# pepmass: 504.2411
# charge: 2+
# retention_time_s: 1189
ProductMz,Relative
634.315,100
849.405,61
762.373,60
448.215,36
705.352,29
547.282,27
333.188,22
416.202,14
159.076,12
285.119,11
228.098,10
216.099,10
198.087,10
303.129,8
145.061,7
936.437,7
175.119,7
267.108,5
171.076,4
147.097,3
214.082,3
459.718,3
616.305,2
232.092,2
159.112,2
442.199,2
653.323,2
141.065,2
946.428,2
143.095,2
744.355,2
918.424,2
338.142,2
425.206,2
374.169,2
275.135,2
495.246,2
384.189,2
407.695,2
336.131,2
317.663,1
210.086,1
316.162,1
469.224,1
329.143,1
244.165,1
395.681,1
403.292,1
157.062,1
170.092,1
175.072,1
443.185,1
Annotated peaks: 175.119 -> y1 +R | 333.188 -> y3 +SA | 448.215 -> y4 +D | 547.282 -> y5 +V | 634.315 -> y6 +S | 317.663 -> y6²⁺ | 705.352 -> y7 +A | 762.373 -> y8 +G | 849.405 -> y9 +S | 425.206 -> y9²⁺ | 936.437 -> y10 +S | 159.076 -> b2 +AS | 303.129 -> b4 +SG | 374.169 -> b5 +A | 316.162 -> y3-NH3 | 616.305 -> y6-H2O | 416.202 -> y9-H2O²⁺ | 918.424 -> y10-H2O | 459.718 -> y10-H2O²⁺ | 141.065 -> b2-H2O | 228.098 -> b3-H2O | 285.119 -> b4-H2O | 443.185 -> b6-H2O | 275.135 -> a4 | 145.061 -> int. SG | 157.062 -> int. SS-H2O | 175.072 -> int. SS | 198.087 -> int. SGA-H2O | 214.082 -> int. SSG-H2O | 216.099 -> int. SGA | 232.092 -> int. SSG
Interpretation: ASSGASVDSAR
Estimated confidence: secure, 99%
Modifications: none
Calculated mass: 1006.4680 Da
Error: -0.3 ppm
Explained intensity: 92%
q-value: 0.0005
From protein: 26S proteasome non-ATPase regulatory subunit 2 homolog A (RPN1A, Q9SIV2)
Taxon: Arabidopsis thaliana
Residues the ladder does not order: S9-A10

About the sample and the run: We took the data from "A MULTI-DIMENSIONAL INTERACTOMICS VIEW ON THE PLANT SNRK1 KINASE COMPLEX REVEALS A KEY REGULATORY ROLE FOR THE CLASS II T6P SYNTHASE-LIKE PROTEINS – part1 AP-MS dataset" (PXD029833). The sample under study is from Arabidopsis thaliana. Proteins were cut into peptides with trypsin.